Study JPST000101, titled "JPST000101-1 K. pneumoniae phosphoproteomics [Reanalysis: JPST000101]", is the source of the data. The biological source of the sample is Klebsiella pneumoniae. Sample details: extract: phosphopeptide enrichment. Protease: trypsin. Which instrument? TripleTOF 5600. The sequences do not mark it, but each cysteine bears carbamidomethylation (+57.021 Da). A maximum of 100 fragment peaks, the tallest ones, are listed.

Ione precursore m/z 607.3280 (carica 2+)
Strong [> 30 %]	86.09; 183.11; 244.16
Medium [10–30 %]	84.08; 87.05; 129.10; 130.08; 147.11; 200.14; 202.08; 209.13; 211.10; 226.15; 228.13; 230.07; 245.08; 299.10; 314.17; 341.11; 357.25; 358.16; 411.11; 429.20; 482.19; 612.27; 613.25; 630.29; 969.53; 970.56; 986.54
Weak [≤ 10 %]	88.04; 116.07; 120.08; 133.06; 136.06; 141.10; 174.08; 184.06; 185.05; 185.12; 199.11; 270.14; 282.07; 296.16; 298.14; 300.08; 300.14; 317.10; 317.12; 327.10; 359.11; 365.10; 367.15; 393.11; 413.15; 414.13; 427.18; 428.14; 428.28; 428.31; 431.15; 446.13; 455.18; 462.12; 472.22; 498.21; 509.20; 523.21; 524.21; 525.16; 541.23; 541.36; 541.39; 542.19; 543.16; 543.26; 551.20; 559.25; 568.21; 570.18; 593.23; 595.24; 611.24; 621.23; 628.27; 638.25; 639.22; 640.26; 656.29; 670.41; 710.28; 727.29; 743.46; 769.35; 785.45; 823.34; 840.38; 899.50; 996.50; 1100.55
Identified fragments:
244.16,y(2)
357.25,y(3)
428.28,y(4)
541.36,y(5)
670.41,y(6)
785.45,y(7)
1100.55,y(10)
228.13,b(2)
429.20,b(4)
211.10,b(2)-17
298.14,b(3)-17
769.35,b(7)-17
840.38,b(8)-17
200.14,a(2)
296.16,internal ELA-18
314.17,internal ELA
431.15,internal NSND
84.08,immonium K-17
86.09,immonium L/I
88.04,immonium D
First choice: INSNDELALPK - very strong, 99%
Calculated mass: 1212.6350 Da; Error: +5.3 ppm; Explained intensity: 33%; Bonds covered: 8 of 10; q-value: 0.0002; Neutral mass: 1212.641 Da